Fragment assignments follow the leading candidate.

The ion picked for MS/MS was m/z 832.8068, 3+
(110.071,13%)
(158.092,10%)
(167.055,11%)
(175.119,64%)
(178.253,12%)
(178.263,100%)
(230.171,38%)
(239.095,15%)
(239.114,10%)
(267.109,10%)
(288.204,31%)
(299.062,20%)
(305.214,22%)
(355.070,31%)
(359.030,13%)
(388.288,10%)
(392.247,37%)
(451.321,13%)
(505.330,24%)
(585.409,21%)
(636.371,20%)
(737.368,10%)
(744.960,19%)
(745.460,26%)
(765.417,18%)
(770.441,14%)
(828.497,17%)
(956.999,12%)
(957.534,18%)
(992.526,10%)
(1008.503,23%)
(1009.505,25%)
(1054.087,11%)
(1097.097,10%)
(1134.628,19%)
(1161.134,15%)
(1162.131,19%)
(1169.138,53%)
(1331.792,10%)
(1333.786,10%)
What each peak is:
ion	m/z
y1 +R	175.12
y2 +L	288.20
y5 +ALL	585.41
y7 +NE	828.50
y8 +E	957.53
y10^2 +VK(+304.21)	744.96
b1 +(+304.21)-S	392.25
b2 +L	505.33
b3 +M	636.37
b4 +E	765.42
b6 +QD	1008.50
b8^2 +VK(+304.21)	770.44
y1-NH3	158.09
whole tag	305.21
y10^2+i	745.46
b6+i	1009.51
Putative IDs:
  (+304.21)-SLMEQDVK(+304.21)ENEALLLR (secure, 99%)
Modifications: a TMTpro tag on the N-terminus and a TMTpro tag on K8
Chemical formula: C96[13C]14H188N24[15N]4O34S
Theoretical neutral mass: 2495.3915 Da
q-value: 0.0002
Source protein: Fermitin family homolog 2 (Fermt2, Q8CIB5)
Protein's organism: Mus musculus
Precursor neutral mass: 2495.399 Da
Stretches of unproven order: Q5-D6, V7-K8, N10-E11, A12-L14

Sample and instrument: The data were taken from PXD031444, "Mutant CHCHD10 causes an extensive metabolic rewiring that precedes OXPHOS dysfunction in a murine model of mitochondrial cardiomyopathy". Taxon: Mus musculus. The sample: material: heart. The protease used was trypsin. MS/MS on Orbitrap Fusion Lumos, fragmentation by HCD.